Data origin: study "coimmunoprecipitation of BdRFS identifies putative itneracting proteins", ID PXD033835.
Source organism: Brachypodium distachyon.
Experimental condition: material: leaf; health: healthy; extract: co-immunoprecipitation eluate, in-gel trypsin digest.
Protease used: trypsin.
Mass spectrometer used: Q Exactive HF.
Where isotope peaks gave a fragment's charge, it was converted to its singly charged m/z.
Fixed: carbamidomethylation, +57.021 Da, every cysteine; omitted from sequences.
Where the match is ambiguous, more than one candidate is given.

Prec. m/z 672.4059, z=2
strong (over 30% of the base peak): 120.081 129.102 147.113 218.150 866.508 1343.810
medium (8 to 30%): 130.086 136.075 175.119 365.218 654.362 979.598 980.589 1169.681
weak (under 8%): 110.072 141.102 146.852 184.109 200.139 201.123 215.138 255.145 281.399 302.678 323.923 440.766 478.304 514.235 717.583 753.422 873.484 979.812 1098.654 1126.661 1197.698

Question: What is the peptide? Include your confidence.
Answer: VSVRPDVLLFAK, probability 99%

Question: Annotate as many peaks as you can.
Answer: immonium F at 120.081; y1-18 at 129.102; y1-17 at 130.086; y1 at 147.113; y2-18 at 200.139; y2-17 at 201.123; y2 at 218.150; y3 at 365.218; y4 at 478.304; b6 at 654.362; b7 at 753.422; b8 at 866.508; b9 at 979.598; b10 at 1126.661; b11 at 1197.698; prec at 1343.810

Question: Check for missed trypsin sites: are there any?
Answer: No.

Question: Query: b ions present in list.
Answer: b6, b7, b8, b9, b10 and b11.